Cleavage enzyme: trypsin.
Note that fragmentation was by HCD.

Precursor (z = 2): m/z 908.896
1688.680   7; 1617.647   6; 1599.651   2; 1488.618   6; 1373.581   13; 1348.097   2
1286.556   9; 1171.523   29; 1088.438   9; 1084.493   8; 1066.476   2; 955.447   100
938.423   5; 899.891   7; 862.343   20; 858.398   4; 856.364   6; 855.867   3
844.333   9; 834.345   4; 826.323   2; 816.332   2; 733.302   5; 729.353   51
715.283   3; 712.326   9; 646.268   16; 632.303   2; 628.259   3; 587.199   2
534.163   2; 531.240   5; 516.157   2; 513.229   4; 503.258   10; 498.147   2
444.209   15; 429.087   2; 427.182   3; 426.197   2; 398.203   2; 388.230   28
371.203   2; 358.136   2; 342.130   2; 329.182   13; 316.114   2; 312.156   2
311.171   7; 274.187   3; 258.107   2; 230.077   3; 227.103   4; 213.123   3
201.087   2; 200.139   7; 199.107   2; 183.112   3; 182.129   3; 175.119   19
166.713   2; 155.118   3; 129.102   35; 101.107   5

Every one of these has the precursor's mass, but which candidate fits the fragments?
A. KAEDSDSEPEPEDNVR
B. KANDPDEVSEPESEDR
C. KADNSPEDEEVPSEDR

Option: A; peptide: KAEDSDSEPEPEDNVR.

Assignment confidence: 99%
Ion assignments: y1 +R = 175.119, y2 +V = 274.187, y3 +N = 388.230, y4 +D = 503.258, y5 +E = 632.303, y6 +P = 729.353, y7 +E = 858.398, y8 +P = 955.447, y9 +E = 1084.493, y10 +S = 1171.523, y11 +D = 1286.556, y12 +S = 1373.581, y13 +D = 1488.618, y14 +E = 1617.647, y15 +A = 1688.680, b2 +KA = 200.139, b3 +E = 329.182, b4 +D = 444.209, b5 +S = 531.240, b6 +D = 646.268, b7 +S = 733.302, b8 +E = 862.343, b10 +PE = 1088.438, b13++ +PED = 715.283, y3-NH3 = 371.203, y6-NH3 = 712.326, y8-NH3 = 938.423, y9-H2O = 1066.476, y14-H2O = 1599.651, b2-H2O = 182.129, b2-NH3 = 183.112, b3-H2O = 311.171, b3-NH3 = 312.156, b4-H2O = 426.197, b4-NH3 = 427.182, b5-H2O = 513.229, b6-H2O = 628.259, b8-H2O = 844.333, a1 = 101.107, a8 = 834.345, parent-H2O++ = 899.891, internal EP-CO = 199.107, internal AE = 201.087, internal EP = 227.103, internal DN = 230.077, internal AED = 316.114, internal PED = 342.130